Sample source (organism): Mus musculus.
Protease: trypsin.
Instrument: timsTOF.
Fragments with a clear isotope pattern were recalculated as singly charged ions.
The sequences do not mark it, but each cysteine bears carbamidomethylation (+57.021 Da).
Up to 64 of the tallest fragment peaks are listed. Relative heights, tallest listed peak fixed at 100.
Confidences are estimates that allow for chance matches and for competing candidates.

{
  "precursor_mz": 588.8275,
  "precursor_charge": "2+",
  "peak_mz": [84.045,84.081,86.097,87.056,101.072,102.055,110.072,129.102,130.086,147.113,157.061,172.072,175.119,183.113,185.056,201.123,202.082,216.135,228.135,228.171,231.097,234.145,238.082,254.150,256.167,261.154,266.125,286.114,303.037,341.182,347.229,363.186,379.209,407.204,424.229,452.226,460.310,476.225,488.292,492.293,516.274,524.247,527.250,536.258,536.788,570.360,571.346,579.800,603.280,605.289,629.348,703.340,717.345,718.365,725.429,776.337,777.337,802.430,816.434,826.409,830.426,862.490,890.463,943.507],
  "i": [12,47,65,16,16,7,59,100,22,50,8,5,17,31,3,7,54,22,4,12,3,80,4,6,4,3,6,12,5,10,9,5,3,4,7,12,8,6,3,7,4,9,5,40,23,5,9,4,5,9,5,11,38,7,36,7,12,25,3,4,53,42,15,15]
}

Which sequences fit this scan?
SNIHHQLISK
Confidence: 0.99

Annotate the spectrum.
84.045	Imm-Q-NH3
84.081	Imm-K-NH3
86.097	Imm-L/I
87.056	Imm-N
101.072	Imm-Q
110.072	Imm-H
129.102	y1-H2O
130.086	y1-NH3
147.113	y1
183.113	int. IS-H2O
185.056	b2-NH3
201.123	int. IS
202.082	b2
216.135	y2-H2O
228.135	int. NI
234.145	y2
266.125	int. HQ
347.229	y3
379.209	int. HQL
407.204	b7-NH3 2+
424.229	a4
452.226	b4
460.310	y4
488.292	y8 2+
492.293	int. HQLI
570.360	y5-H2O
571.346	y5-NH3
717.345	b6
725.429	y6
802.430	a7
830.426	b7
862.490	y7
943.507	b8

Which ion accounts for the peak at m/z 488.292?
The ion at m/z 488.292 is y8 2+, corresponding to the last 8 residues (IHHQLISK), charge 2+.